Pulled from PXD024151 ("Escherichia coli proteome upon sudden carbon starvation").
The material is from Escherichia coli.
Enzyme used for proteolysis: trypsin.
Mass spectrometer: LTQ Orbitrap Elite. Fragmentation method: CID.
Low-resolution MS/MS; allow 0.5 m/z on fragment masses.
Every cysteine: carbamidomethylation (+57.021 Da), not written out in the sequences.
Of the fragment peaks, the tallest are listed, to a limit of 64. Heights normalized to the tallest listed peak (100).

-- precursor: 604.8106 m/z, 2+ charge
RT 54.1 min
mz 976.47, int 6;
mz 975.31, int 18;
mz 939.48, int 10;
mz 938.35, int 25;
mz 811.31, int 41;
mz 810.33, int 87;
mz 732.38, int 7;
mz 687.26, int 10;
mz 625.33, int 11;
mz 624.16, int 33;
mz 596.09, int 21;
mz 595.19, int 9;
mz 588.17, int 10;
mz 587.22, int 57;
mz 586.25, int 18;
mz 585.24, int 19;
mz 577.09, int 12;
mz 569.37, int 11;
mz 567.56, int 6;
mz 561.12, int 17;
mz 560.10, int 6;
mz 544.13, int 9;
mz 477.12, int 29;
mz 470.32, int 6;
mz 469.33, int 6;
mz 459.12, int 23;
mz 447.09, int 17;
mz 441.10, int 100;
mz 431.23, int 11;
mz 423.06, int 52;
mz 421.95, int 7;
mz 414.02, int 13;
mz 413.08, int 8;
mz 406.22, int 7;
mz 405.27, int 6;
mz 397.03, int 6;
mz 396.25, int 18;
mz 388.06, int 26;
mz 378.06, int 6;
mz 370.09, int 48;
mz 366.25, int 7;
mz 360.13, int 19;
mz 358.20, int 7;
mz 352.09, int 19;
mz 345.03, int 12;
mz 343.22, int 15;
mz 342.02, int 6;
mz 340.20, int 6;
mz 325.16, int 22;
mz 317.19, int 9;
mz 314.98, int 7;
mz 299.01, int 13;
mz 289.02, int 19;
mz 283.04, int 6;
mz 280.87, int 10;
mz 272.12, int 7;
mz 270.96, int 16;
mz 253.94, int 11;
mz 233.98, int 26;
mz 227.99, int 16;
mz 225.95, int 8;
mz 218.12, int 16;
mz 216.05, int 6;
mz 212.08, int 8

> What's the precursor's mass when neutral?
Using (m/z − 1.00728) × 2, the mass is 1207.607 Da.

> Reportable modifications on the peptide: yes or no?
No.

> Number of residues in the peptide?
Residue count: 10.

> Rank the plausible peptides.
GNVKWFNESK
Certainty: 0.99

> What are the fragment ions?
ion	m/z
y2-18	216.05
y2	233.98
b3-17	253.94
b3	270.96
y3-18	345.03
y4-18	459.12
y4	477.12
b5	585.24
y5	624.16
y5+i	625.33
b6	732.38
y6	810.33
y6+i	811.31
y7	938.35
y7+i	939.48
b8	975.31
b8+i	976.47

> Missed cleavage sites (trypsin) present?
The chain stayed uncut after K4, which makes 1.

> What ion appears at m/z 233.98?
At m/z 233.98: y2, corresponding to the last 2 residues (SK), charge 1+.